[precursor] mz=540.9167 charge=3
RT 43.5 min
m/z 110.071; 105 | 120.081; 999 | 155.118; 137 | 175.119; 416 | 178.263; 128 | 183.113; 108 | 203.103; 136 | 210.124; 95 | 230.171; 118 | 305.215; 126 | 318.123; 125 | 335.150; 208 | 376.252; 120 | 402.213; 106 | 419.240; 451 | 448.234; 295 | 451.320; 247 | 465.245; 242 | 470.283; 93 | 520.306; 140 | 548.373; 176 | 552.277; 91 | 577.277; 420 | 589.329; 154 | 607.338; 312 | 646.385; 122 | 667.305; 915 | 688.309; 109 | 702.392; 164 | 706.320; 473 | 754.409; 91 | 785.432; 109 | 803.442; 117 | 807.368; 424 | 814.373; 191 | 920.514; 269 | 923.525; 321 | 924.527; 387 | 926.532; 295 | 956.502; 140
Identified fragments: y1 +R at 175.12, y2 +C(cam) at 335.15, y3 +I at 448.23, y4 +E at 577.28, y5 +E at 706.32, y6 +T at 807.37, b1 +(tmtpro)-C(cam) at 465.25, b2 +S at 552.28, b3 +D at 667.31, b4 +F at 814.37, y2-NH3 at 318.12, y5-H2O at 688.31, imm. F at 120.08, tag ion at 305.22
Sequences that fit:
#1 (tmtpro)-C(cam)SDFTEEIC(cam)R: high
Mods: a TMTpro tag on the N-terminus, carbamidomethylation on C1 and carbamidomethylation on C9; Monoisotopic mass: 1619.7244 Da; Explained intensity: 52%; Bonds covered: 9 of 9; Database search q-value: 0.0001; Protein: Isocitrate dehydrogenase [NAD] subunit alpha, mitochondrial (Idh3a, Q9D6R2); Location: 351-360; Precursor neutral mass: 1619.728 Da; Residues whose order the peaks leave open: none

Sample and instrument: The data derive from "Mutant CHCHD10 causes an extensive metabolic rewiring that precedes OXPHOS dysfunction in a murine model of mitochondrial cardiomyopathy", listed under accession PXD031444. Taxon: Mus musculus. Conditions of this sample: material: heart. For digestion, trypsin was used. Acquisition details: instrument Orbitrap Fusion Lumos, fragmentation HCD.